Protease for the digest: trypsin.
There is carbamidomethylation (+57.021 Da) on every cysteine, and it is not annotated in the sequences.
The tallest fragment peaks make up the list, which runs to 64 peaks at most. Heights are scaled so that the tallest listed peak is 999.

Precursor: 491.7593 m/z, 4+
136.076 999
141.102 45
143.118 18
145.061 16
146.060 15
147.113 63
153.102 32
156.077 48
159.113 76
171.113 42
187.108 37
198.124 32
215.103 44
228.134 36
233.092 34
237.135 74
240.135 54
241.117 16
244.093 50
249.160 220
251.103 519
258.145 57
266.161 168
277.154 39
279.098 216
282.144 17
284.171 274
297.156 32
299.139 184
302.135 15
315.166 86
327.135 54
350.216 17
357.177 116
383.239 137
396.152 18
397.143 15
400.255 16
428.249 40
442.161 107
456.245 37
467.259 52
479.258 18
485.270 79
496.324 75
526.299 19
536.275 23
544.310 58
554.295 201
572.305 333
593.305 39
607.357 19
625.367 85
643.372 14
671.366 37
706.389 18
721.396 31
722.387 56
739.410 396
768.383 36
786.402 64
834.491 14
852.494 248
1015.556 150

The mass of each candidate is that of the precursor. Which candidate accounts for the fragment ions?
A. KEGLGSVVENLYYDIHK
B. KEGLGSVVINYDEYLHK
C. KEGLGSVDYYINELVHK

C, which is KEGLGSVDYYINELVHK. b and y ion matches: 8 for A, 8 for B and 15 for C.

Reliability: 0.99
What each peak is:
147.113: y(1)
284.171: y(2)
383.239: y(3)
496.324: y(4)
625.367: y(5)
739.410: y(6)
852.494: y(7)
1015.556: y(8)
258.145: b(2)
315.166: b(3)
428.249: b(4)
485.270: b(5)
572.305: b(6)
671.366: b(7)
786.402: b(8)
266.161: y(2)-18
607.357: y(5)-18
721.396: y(6)-18
722.387: y(6)-17
834.491: y(7)-18
240.135: b(2)-18
241.117: b(2)-17
297.156: b(3)-18
467.259: b(5)-18
554.295: b(6)-18
768.383: b(8)-18
400.255: a(4)
544.310: a(6)
643.372: a(7)
143.118: int(GL-28)
145.061: int(GS)
159.113: int(SV-28)
171.113: int(GL)
187.108: int(SV)
215.103: int(VD)
228.134: int(IN)
237.135: int(VH)
244.093: int(NE)
249.160: int(YI-28)
251.103: int(DY-28)
277.154: int(YI)
279.098: int(DY)
299.139: int(YY-28)
302.135: int(SVD)
327.135: int(YY)
350.216: int(LVH)
357.177: int(INE)
442.161: int(DYY)
456.245: int(NELV)
479.258: int(ELVH)
136.076: Imm-Y